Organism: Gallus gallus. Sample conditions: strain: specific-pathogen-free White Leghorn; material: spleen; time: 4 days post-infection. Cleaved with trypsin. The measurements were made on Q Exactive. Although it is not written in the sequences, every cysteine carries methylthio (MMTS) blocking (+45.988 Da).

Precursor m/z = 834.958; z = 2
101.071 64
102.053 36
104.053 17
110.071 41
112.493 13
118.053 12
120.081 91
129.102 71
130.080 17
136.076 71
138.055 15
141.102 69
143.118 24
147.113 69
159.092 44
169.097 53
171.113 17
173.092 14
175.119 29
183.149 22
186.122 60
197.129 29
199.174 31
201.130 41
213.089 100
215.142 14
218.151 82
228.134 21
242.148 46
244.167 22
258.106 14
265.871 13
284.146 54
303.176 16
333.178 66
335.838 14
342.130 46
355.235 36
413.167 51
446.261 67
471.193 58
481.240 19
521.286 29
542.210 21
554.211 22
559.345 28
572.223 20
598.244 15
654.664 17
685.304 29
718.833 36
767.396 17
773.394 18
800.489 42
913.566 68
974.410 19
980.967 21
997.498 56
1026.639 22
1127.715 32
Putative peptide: APDEETLIQLLIDAK (firm, 99%)
Formula: C74H125N17O26; Cleavages seen: 10 of 14; Source protein: Peptidyl-tRNA hydrolase 2, mitochondrial (PTRH2, E1BWS4); Protein positions: 112-126; Neutral mass: 1667.901 Da
Annotation:
101.071  immonium Q
129.102  y1-H2O
141.102  a2
147.113  y1
169.097  b2
218.151  y2
333.178  y3
342.130  int. PDE
355.235  int. LIQ
413.167  b4
446.261  y4
542.210  b5
559.345  y5
572.223  int. PDEET
685.304  int. PDEETL
800.489  y7
913.566  y8
1127.715  y10